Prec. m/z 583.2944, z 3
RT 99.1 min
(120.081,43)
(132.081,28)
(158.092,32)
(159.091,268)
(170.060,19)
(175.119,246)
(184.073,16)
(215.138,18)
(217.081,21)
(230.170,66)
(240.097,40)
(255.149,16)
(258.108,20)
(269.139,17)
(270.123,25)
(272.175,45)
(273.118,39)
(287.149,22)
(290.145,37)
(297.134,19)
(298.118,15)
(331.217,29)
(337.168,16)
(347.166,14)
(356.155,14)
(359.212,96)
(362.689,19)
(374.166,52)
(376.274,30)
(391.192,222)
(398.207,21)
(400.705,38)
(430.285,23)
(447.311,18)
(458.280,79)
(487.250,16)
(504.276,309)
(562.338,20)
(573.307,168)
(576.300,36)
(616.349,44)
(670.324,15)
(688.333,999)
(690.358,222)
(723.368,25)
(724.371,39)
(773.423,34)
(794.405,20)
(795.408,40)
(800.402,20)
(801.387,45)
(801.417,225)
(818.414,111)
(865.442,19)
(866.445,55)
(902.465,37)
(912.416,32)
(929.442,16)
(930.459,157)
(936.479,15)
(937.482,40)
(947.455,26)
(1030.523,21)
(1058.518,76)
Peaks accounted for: y(1)+ 175.12; y(2)+ 290.15; y(3)+ 391.19; y(4)+ 504.28; y(5)+ 690.36; y(6)+ 818.41; y(7)+ 947.46; b(1)+ 359.21; b(2)+ 458.28; b(3)+ 573.31; b(4)+ 688.33; b(5)+ 801.42; b(6)+ 930.46; b(7)+ 1058.52; y(1)-NH3+ 158.09; y(2)-NH3+ 273.12; y(3)-NH3+ 374.17; y(4)-NH3+ 487.25; y(5)-NH3++ 337.17; y(6)-H2O+ 800.40; y(6)-NH3+ 801.39; y(6)-H2O++ 400.71; y(7)-H2O+ 929.44; b(4)-H2O+ 670.32; a(1)+ 331.22; a(2)+ 430.29; a(5)+ 773.42; a(6)+ 902.47; a(7)+ 1030.52; int(IT) 215.14; int(TD) 217.08; int(EQ-H2O) 240.10; int(EQ) 258.11; immonium W 159.09; intact tag 230.17
Interpretation: [TMT6plex]-EVDDLEQWITDR
Reliability: firm
Modifications: a TMT 6/10/11-plex tag on the N-terminus
Calculated monoisotopic mass: 1746.8627 Da
Explained intensity: 83%
Order not fixed by the main ion series: none

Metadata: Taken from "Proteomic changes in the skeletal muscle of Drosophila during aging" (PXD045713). organism=Drosophila melanogaster. Thoraces (50 per sample) homogenised in 8 M urea, LysC/trypsin digestion, TMT 10-plex labelling, pooled, basic pH reverse-phase fractionation, acidic pH C18 nanoLC-MS/MS on Orbitrap Fusion, data-dependent HCD. The sample: run type: fraction series; strain: w1118; material: thorax (skeletal muscle), male; mixed conditions: age 1 week and 8 weeks; fraction: 2. Enzyme: trypsin. MS/MS on Orbitrap Fusion, fragmentation by HCD.